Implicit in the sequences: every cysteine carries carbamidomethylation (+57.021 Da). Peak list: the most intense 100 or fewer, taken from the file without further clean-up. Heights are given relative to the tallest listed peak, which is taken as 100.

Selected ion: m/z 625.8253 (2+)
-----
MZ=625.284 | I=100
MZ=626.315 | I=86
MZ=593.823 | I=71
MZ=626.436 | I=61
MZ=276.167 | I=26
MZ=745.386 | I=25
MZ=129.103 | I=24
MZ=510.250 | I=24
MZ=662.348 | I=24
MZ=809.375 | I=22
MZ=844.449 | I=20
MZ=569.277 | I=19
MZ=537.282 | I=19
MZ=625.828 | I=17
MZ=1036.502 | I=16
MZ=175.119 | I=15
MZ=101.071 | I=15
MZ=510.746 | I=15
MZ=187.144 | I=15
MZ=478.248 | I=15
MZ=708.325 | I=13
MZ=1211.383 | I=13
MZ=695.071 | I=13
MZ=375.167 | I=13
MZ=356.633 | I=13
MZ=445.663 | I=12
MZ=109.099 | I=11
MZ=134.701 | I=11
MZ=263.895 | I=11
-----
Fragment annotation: 175.119 (y_1 +R), 276.167 (y_2 +T), 662.348 (y_5 +KEE), 809.375 (y_6 +M(ox)), 1036.502 (y_8 +QV), 569.277 (y_9(2+) +T), 844.449 (y_7-CH4SO), 510.250 (y_8-NH3(2+)), 537.282 (y_9-CH4SO(2+)), 187.144 (a_2), 593.823 (precursor-CH4SO(2+)), 375.167 (internal QVM(ox)), 101.071 (immonium Q)
Best hit: LTQVM(ox)KEETR
Estimated confidence: very strong
Alternative assignments: nothing close
Bonds covered: 6 of 9 | Protein match: RAD50-interacting protein 1 (RINT1, Q6NUQ1) | Protein positions: 520-529 | Taxon: Homo sapiens

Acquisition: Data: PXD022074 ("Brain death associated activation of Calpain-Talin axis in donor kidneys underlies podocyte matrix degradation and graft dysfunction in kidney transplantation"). Sample species: Homo sapiens. The sample: run type: fraction series; material: kidney cortex biopsy, pooled; fraction: gel slice 09. Enzyme used for proteolysis: trypsin. Source instrument: Q Exactive HF.